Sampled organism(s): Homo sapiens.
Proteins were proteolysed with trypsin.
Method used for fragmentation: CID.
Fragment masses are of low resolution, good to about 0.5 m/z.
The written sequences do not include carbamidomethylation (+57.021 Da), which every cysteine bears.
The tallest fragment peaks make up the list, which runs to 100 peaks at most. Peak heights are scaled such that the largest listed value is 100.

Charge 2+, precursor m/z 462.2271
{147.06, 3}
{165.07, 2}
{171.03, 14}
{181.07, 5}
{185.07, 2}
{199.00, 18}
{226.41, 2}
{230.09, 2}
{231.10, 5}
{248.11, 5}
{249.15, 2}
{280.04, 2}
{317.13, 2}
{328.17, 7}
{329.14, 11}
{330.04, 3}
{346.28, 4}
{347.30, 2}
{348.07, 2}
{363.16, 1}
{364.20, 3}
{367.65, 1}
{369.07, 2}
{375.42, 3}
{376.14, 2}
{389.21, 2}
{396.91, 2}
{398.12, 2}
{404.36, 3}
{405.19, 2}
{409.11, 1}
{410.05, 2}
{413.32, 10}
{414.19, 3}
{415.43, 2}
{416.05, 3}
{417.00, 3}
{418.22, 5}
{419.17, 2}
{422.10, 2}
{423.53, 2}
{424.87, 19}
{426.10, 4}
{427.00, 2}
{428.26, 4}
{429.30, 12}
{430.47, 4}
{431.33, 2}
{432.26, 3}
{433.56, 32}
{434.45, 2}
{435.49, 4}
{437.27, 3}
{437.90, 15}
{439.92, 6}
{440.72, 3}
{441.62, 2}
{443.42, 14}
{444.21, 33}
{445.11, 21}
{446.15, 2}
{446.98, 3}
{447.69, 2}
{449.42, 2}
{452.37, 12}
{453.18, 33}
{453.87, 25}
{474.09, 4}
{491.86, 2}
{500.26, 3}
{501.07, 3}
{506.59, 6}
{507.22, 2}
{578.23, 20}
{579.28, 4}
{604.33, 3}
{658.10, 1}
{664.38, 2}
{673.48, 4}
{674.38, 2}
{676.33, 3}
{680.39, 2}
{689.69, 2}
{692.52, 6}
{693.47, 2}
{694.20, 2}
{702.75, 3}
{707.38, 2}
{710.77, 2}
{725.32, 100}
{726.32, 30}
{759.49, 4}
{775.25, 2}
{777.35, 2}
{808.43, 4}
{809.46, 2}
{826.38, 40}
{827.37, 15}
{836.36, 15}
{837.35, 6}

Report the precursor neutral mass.
The expression (m/z − 1.00728) × 2 evaluates to 922.440 Da.

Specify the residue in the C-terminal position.
Lysine, symbol K.

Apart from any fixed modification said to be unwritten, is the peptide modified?
The answer is no.

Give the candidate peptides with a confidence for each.
1. PTFDSQTK, 99%

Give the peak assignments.
  147.06 y1
  171.03 a2
  181.07 b2-H2O
  199.00 b2
  230.09 y2-H2O
  248.11 y2
  328.17 b3-H2O
  329.14 b3-NH3
  346.28 b3
  376.14 y3
  453.18 parent-H2O 2+
  578.23 y5
  579.28 y5 13C
  676.33 b6
  707.38 y6-H2O
  725.32 y6
  726.32 y6 13C
  808.43 y7-H2O
  809.46 y7-H2O 13C
  826.38 y7
  827.37 y7 13C

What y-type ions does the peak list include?
y1, y2, y3, y5, y6 and y7.